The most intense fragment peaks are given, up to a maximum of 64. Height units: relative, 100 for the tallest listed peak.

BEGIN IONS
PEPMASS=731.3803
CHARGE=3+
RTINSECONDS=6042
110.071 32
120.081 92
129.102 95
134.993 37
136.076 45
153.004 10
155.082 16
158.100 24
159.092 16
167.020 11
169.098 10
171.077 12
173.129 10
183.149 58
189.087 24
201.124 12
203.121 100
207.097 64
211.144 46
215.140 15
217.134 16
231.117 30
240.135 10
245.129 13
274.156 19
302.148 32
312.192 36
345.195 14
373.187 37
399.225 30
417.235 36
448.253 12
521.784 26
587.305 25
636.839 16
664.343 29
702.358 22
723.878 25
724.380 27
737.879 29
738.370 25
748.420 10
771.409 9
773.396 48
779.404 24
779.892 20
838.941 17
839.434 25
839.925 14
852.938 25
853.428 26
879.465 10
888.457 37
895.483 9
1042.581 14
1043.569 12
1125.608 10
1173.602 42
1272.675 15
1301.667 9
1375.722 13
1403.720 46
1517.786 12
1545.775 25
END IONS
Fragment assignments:
207.097  y2
417.235  y4
231.117  b2
1125.608  b9
1272.675  b10
636.839  b10^2+
1403.720  b11
702.358  b11^2+
779.404  b13^2+
852.938  b14^2+
888.457  b15^2+
189.087  y2-H2O
399.225  y4-H2O
771.409  y8-H2O
723.878  y13-H2O^2+
203.121  a2
1375.722  a11
312.192  internal PLT
373.187  internal PGFA
110.071  Imm-H
120.081  Imm-F
724.380  y13-H2O^2+ iso1
Interpretation: MVPFPRLHFFMPGFAPLTS - good, 90%
Elemental formula: C107H154N24O22S2; Theoretical neutral mass: 2191.1111 Da; Error: +3.6 ppm; Precursor neutral mass: 2191.119 Da; Order taken from the database: M1-V2, P3-F9, P12-G13, P16-L17, T18-S19

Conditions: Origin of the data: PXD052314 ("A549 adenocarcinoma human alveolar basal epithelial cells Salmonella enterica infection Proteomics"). Species in the dataset: Escherichia coli and Homo sapiens. Recorded for this sample: strain: A549; material: cells. Protease: none. MS2 spectra: HCD, acquired on Orbitrap Exploris 480.